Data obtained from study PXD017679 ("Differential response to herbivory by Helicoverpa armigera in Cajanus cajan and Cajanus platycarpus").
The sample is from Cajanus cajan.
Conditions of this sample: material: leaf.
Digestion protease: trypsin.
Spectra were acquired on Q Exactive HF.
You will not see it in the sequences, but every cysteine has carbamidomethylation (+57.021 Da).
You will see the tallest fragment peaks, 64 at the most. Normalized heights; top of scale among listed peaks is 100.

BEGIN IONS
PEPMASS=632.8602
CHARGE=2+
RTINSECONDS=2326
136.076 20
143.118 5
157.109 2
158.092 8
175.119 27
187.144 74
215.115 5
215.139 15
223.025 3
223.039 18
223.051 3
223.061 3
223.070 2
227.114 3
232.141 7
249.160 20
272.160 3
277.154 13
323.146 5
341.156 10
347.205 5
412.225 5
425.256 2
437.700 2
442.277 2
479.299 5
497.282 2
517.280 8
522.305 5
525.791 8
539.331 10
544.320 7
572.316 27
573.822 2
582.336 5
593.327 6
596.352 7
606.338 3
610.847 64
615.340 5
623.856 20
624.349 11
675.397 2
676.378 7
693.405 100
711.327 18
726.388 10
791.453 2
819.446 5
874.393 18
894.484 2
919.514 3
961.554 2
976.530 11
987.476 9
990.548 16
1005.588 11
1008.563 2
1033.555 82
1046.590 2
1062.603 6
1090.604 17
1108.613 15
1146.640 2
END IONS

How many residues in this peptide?
The peptide has 13 residues.

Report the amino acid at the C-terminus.
Residue: arginine (R).

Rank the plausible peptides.
TLGGSRPGPPIGR [secure, 99%]

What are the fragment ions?
y1 175.119, y2 232.141, y4 442.277, y5 539.331, y6 596.352, y7 693.405, y7^2+ 347.205, y8^2+ 425.256, y10^2+ 497.282, y11^2+ 525.791, y12^2+ 582.336, b2 215.139, b3 272.160, b6 572.316, b8 726.388, b9^2+ 412.225, b12 1090.604, y1-H2O 157.109, y1-NH3 158.092, y2-NH3 215.115, y5-NH3 522.305, y7-NH3 676.378, y9-NH3 919.514, y10-NH3 976.530, y11-NH3 1033.555, y11-NH3^2+ 517.280, y12-NH3 1146.640, y12-NH3^2+ 573.822, a2 187.144, a6 544.320, a12 1062.603, p-H2O^2+ 623.856, p-NH3^2+ 624.349

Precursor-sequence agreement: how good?
m/z (calc) = 632.8597; error = +0.9 ppm.

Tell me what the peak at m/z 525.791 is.
Ion: y11^2+. m/z: 525.791. Corresponds to the last 11 residues (GGSRPGPPIGR), charge 2+.